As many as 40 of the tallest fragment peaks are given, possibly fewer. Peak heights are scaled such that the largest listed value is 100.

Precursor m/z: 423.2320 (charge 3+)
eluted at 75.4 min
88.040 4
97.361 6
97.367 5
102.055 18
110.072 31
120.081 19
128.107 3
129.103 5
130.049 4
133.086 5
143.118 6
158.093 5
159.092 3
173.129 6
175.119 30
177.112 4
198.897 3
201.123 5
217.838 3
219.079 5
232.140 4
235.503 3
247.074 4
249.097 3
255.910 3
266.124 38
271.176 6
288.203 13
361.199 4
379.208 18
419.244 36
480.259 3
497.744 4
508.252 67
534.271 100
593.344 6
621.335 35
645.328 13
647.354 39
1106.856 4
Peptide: HQLEIIDMLR
ID confidence: 99%
Close rivals: none in contention
Mods: none | Calculated monoisotopic mass: 1266.6754 Da | Precursor mass error: -1.0 ppm | Matched intensity: 81% | Bonds covered: 8 of 9 | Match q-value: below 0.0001 | Source protein: ABC transporter related protein (Pden_4828, A1BBJ5) | Residues: 176-185
What each peak is: 175.12 [y1] | 288.20 [y2] | 419.24 [y3] | 534.27 [y4] | 647.35 [y5] | 266.12 [b2] | 379.21 [b3] | 508.25 [b4] | 621.34 [b5] | 158.09 [y1-NH3] | 271.18 [y2-NH3] | 249.10 [b2-NH3] | 361.20 [b3-H2O] | 480.26 [a4] | 593.34 [a5] | 219.08 [int. DM-CO] | 247.07 [int. DM] | 88.04 [imm D] | 102.06 [imm E] | 110.07 [imm H]

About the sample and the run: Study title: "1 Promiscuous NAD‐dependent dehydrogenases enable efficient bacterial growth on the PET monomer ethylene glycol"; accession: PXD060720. The specimen is from Paracoccus denitrificans SD1. The sample: material: cells. Protein cleavage by trypsin. Spectra were acquired by HCD fragmentation; the instrument was Orbitrap Exploris 480.